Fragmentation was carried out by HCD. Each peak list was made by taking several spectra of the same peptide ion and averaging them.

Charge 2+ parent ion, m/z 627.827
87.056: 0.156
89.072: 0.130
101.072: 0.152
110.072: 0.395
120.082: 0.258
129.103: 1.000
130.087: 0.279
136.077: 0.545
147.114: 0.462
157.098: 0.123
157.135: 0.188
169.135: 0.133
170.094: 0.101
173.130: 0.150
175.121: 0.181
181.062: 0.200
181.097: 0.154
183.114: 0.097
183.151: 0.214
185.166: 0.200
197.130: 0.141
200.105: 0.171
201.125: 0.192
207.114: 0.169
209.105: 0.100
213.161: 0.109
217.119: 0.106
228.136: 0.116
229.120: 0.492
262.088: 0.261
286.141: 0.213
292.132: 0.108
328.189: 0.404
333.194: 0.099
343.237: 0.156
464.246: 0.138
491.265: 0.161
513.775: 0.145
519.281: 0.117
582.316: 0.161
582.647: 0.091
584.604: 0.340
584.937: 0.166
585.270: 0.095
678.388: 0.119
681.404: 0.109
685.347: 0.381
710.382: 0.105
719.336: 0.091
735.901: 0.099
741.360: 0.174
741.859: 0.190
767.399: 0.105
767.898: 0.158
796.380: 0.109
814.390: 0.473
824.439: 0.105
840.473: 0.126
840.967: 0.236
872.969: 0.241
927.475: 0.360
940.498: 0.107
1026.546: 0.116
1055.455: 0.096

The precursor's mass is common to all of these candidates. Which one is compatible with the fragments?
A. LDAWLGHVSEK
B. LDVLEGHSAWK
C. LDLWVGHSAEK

Pick B, LDVLEGHSAWK.

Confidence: 0.99
Annotation:
129.103 → y1-H2O
229.120 → b2
814.390 → y7
147.114 → y1
328.189 → b3
110.072 → immonium H
685.347 → y6
927.475 → y8
130.087 → y1-NH3
201.125 → a2
491.265 → y4
513.775 → y9^2
464.246 → y8^2
1026.546 → y9
796.380 → y7-H2O
333.194 → y2